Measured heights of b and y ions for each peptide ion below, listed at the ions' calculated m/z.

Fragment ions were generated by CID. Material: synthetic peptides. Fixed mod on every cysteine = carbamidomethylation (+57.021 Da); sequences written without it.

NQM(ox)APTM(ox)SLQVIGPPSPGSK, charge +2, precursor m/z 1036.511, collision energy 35
388.219:14 <y4>
390.144:6 <b3>
461.181:8 <b4>
475.251:2 <y5>
572.304:4 <y6>
659.282:2 <b6>
669.357:40 <y7>
726.378:100 <y8>
806.317:10 <b7>
839.462:32 <y9>
841.943:6 <y17 2+>
893.349:1 <b8>
915.460:16 <y18 2+>
938.531:14 <y10>
979.490:5 <y19 2+>
1006.433:9 <b9>
1066.589:9 <y11>
1134.492:6 <b10>
1179.673:3 <y12>
1233.560:12 <b11>
1266.705:10 <y13>
1346.644:39 <b12>
1403.666:15 <b13>
1413.741:2 <y14>
1611.841:27 <y16>
1682.878:7 <y17>
1684.803:10 <b16>

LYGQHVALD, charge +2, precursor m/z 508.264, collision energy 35
247.129:19 <y2>
277.155:20 <b2>
300.150:3 <b5 2+>
318.166:12 <y3>
334.176:3 <b3>
349.685:4 <b6 2+>
370.190:2 <y7 2+>
385.203:12 <b7 2+>
417.234:7 <y4>
441.745:100 <b8 2+>
451.722:34 <y8 2+>
462.235:10 <b4>
554.293:7 <y5>
599.294:6 <b5>
682.352:3 <y6>
698.362:29 <b6>
739.373:86 <y7>
769.399:54 <b7>
882.483:21 <b8>
902.437:9 <y8>

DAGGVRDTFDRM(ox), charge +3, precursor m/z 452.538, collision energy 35
166.053:3 <y1>
187.071:12 <b2>
244.093:2 <b3>
292.628:2 <y4 2+>
301.114:2 <b4>
336.159:5 <b7 2+>
386.683:3 <b8 2+>
400.183:3 <b5>
437.181:9 <y3>
478.716:8 <y7 2+>
528.251:6 <y8 2+>
556.284:10 <b6>
584.250:4 <y4>
585.272:100 <y10 2+>
595.781:4 <b11 2+>

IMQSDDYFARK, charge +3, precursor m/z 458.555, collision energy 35
245.132:7 <b2>
342.695:4 <y5 2+>
373.190:2 <b3>
400.208:3 <y6 2+>
501.238:9 <y8 2+>
565.267:100 <y9 2+>
630.788:23 <y10 2+>
690.276:2 <b6>

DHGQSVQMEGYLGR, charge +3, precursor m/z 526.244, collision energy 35
155.561:5 <b3 2+>
173.116:1 <y3 2+>
175.119:25 <y1>
232.140:21 <y2>
253.093:5 <b2>
254.648:4 <y4 2+>
283.158:1 <y5 2+>
312.640:14 <b6 2+>
345.224:15 <y3>
347.680:5 <y6 2+>
376.670:26 <b7 2+>
413.200:32 <y7 2+>
438.173:8 <b4>
442.190:29 <b8 2+>
477.229:42 <y8 2+>
506.711:100 <b9 2+>
508.288:75 <y4>
535.222:4 <b10 2+>
565.309:58 <y5>
616.754:19 <b11 2+>
624.274:27 <b6>
634.309:5 <y11 2+>
662.819:5 <y12 2+>
673.296:51 <b12 2+>
694.352:23 <y6>
701.806:10 <b13 2+>
731.349:4 <y13 2+>
752.332:23 <b7>
825.392:25 <y7>
883.373:3 <b8>
953.451:7 <y8>

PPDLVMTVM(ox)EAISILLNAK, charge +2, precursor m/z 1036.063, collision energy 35
310.140:29 <b3>
332.193:30 <y3>
423.224:43 <b4>
445.277:36 <y4>
471.803:3 <y9 2+>
522.292:100 <b5>
536.324:6 <y10 2+>
558.361:64 <y5>
609.842:10 <y11 2+>
653.333:72 <b6>
659.376:12 <y12 2+>
671.445:42 <y6>
709.900:3 <y13 2+>
754.380:33 <b7>
758.477:91 <y7>
775.420:10 <y14 2+>
824.954:14 <y15 2+>
853.449:75 <b8>
871.561:43 <y8>
881.496:7 <y16 2+>
939.010:12 <y17 2+>
942.598:58 <y9>
987.536:26 <y18 2+>
1000.484:36 <b9>
1071.641:41 <y10>
1129.527:39 <b10>
1200.564:54 <b11>
1218.676:70 <y11>
1313.648:54 <b12>
1317.745:35 <y12>
1400.680:10 <b13>
1418.792:68 <y13>
1513.764:14 <b14>
1549.833:100 <y14>
1626.848:17 <b15>
1648.901:25 <y15>
1739.932:6 <b16>
1761.985:7 <y16>
1853.975:3 <b17>
1877.012:1 <y17>

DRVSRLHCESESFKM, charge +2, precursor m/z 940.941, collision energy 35
432.744:2 <b7 2+>
512.254:3 <y4>
577.280:2 <b9 2+>
614.337:2 <b5>
620.796:1 <b10 2+>
685.318:13 <b11 2+>
712.326:1 <y11 2+>
727.421:1 <b6>
728.328:9 <y6>
802.368:6 <b13 2+>
857.371:26 <y7>
864.480:2 <b7>
866.415:100 <b14 2+>
883.427:92 <y14 2+>
1017.402:3 <y8>
1024.510:1 <b8>
1153.553:4 <b9>
1154.460:5 <y9>
1267.545:4 <y10>
1510.678:1 <y12>
1609.746:3 <y13>

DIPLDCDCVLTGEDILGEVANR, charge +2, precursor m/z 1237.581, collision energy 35
459.267:3 <y4>
588.310:2 <y5>
645.331:8 <y6>
758.416:8 <y7>
871.500:4 <y8>
960.943:2 <y17 2+>
986.527:7 <y9>
989.370:1 <b8>
1018.457:2 <y18 2+>
1088.439:8 <b9>
1115.569:5 <y10>
1123.525:100 <y20 2+>
1172.591:14 <y11>
1180.067:3 <y21 2+>
1201.523:8 <b10>
1273.638:14 <y12>
1302.570:5 <b11>
1386.722:13 <y13>
1485.791:2 <y14>
1488.635:4 <b13>
1603.661:2 <b14>
1645.821:4 <y15>
1716.745:4 <b15>
1760.848:1 <y16>
1829.830:4 <b16>
1920.879:1 <y17>

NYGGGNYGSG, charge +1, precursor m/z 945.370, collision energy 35
278.114:3 <b2>
335.135:3 <b3>
383.156:6 <y4>
392.156:6 <b4>
449.178:20 <b5>
497.199:6 <y5>
554.221:9 <y6>
563.221:23 <b6>
611.242:16 <y7>
668.263:100 <y8>
726.284:89 <b7>
783.306:17 <b8>
831.327:41 <y9>
870.338:34 <b9>

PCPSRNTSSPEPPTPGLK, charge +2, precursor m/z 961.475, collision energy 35
414.271:22 <y4>
515.319:2 <y5>
598.277:2 <b5>
612.372:2 <y6>
709.424:78 <y7>
712.320:2 <b6>
754.844:3 <b14 2+>
813.367:3 <b7>
831.881:2 <b16 2+>
832.934:34 <y16 2+>
838.467:1 <y8>
888.423:15 <b17 2+>
900.399:3 <b8>
912.949:7 <y17 2+>
935.520:15 <y9>
987.431:7 <b9>
1022.552:6 <y10>
1109.584:3 <y11>
1210.631:2 <y12>
1213.527:100 <b11>
1310.579:4 <b12>
1324.674:2 <y13>
1480.775:4 <y14>
1508.680:19 <b14>
1664.860:6 <y16>

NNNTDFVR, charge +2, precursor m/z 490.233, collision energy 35
175.119:23 <y1>
229.093:49 <b2>
274.187:23 <y2>
343.136:15 <b3>
376.190:6 <y6 2+>
421.256:34 <y3>
433.212:28 <y7 2+>
444.184:26 <b4>
536.283:47 <y4>
559.211:9 <b5>
637.330:64 <y5>
706.279:6 <b6>
751.373:100 <y6>
805.348:9 <b7>
865.416:4 <y7>

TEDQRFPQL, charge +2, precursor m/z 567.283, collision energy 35
231.098:21 <b2>
260.160:3 <y2>
346.124:8 <b3>
357.213:49 <y3>
389.180:3 <b6 2+>
437.706:9 <b7 2+>
452.238:10 <y7 2+>
474.183:6 <b4>
501.736:100 <b8 2+>
504.282:19 <y4>
516.759:7 <y8 2+>
630.284:18 <b5>
660.383:11 <y5>
777.353:63 <b6>
788.441:10 <y6>
874.405:7 <b7>
903.468:45 <y7>
1002.464:5 <b8>

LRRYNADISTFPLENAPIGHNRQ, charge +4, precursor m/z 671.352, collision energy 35
277.643:2 <y4 2+>
303.178:1 <y2>
306.154:5 <y5 2+>
362.696:2 <y6 2+>
411.222:49 <y7 2+>
417.220:9 <y3>
445.236:70 <b7 2+>
446.741:13 <y8 2+>
449.237:1 <y12 3+>
478.921:7 <b12 3+>
501.778:3 <b8 2+>
503.762:7 <y9 2+>
516.616:2 <b13 3+>
545.294:3 <b9 2+>
554.279:12 <y4>
559.630:12 <b14 3+>
568.284:2 <y10 2+>
595.817:21 <b10 2+>
597.644:7 <b15 3+>
611.301:38 <y5>
621.323:86 <b16 3+>
624.826:1 <y11 2+>
660.669:19 <y18 3+>
710.376:1 <b19 3+>
717.878:2 <b12 2+>
724.385:12 <y6>
746.886:4 <y13 2+>
756.062:8 <b20 3+>
774.437:57 <b6>
794.077:5 <b21 3+>
797.410:2 <y14 2+>
805.072:3 <y21 3+>
821.438:100 <y7>
838.941:79 <b14 2+>
840.926:6 <y15 2+>
846.110:5 <b22 3+>
889.464:9 <b7>
892.475:7 <y8>
895.963:54 <b15 2+>
897.468:30 <y16 2+>
931.481:88 <b16 2+>
954.982:1 <y17 2+>
1006.518:9 <y9>
1036.550:7 <b18 2+>
1065.061:6 <b19 2+>
1135.560:3 <y10>

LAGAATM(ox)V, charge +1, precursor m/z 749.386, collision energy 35
265.122:18 <y2>
313.187:4 <b4>
366.169:75 <y3>
384.224:16 <b5>
437.206:34 <y4>
485.272:34 <b6>
508.244:13 <y5>
565.265:82 <y6>
632.307:100 <b7>
636.302:8 <y7>